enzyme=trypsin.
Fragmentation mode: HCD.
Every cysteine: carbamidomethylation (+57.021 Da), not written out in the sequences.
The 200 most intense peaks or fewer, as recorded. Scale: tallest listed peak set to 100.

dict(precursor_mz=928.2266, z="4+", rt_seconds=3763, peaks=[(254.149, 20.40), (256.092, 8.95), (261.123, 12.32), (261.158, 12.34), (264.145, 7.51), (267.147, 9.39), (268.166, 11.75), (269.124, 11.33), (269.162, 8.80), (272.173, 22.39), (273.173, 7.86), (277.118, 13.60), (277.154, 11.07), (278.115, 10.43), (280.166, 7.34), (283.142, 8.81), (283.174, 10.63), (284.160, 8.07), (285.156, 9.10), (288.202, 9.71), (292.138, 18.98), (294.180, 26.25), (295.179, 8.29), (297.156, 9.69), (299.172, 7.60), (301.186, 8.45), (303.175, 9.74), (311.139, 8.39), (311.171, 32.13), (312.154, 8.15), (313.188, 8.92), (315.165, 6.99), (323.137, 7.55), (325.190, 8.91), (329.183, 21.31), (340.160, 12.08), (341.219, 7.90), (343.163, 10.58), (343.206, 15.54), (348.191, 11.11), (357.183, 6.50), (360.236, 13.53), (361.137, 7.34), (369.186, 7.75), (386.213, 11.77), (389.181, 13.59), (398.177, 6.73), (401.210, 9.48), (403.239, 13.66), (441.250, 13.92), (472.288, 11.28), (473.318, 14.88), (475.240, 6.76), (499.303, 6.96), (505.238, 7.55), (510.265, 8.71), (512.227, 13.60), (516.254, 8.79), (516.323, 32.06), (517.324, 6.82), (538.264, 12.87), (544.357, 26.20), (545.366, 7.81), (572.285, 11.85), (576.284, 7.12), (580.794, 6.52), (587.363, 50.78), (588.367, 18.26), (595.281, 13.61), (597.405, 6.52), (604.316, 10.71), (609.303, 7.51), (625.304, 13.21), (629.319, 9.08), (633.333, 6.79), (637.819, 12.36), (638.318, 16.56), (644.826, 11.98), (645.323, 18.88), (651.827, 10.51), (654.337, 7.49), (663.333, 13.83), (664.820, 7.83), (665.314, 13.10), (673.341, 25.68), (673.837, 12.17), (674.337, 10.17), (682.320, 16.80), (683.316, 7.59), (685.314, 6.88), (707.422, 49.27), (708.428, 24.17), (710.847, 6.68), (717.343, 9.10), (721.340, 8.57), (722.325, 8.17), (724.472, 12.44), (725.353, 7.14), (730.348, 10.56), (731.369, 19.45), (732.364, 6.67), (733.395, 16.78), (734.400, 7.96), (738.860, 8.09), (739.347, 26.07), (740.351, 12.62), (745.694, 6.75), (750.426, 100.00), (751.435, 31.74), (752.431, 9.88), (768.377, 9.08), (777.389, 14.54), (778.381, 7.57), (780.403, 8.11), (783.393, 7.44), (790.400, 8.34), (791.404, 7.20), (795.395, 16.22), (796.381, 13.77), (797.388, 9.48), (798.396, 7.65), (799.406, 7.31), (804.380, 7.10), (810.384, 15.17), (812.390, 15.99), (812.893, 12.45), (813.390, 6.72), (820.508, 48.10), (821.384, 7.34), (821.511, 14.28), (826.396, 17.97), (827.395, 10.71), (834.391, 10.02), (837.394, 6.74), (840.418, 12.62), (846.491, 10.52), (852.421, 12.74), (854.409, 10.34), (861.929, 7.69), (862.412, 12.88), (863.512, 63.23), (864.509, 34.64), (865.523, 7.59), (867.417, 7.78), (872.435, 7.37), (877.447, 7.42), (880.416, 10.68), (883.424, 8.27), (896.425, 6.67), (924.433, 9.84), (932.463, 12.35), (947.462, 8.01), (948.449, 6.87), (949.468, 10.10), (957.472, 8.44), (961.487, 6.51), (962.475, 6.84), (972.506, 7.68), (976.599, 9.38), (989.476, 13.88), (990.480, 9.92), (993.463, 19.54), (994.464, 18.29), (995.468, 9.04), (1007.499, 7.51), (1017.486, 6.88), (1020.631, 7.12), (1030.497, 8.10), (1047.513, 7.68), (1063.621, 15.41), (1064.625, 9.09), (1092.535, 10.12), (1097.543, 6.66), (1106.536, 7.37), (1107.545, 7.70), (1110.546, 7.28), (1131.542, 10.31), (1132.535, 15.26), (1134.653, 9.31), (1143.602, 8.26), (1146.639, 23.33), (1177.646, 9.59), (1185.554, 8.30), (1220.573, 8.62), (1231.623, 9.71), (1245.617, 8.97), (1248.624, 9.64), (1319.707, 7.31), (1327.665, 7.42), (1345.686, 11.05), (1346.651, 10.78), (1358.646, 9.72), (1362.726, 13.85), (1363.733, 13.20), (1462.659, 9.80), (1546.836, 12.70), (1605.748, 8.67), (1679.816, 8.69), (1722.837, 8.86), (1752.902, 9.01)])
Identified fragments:
m/z 360.236: y3
m/z 473.318: y4
m/z 544.357: y5
m/z 707.422: y6
m/z 820.508: y7
m/z 1020.631: y9
m/z 1134.653: y10
m/z 972.506: y24(3+)
m/z 401.210: b4
m/z 538.264: b5
m/z 595.281: b6
m/z 682.320: b7
m/z 795.395: b8
m/z 932.463: b9
m/z 644.826: b11(2+)
m/z 834.391: b14(2+)
m/z 343.206: y3-NH3
m/z 254.149: b3-H2O
m/z 777.389: b8-H2O
m/z 510.265: a5
m/z 645.323: b11(2+) isotope
m/z 708.428: y6 isotope
m/z 821.511: y7 isotope
Candidate: LSAEHGSLHK[Glutaryl]NTMFVPHYNLNANSIIYALKGR (speculative, 30%)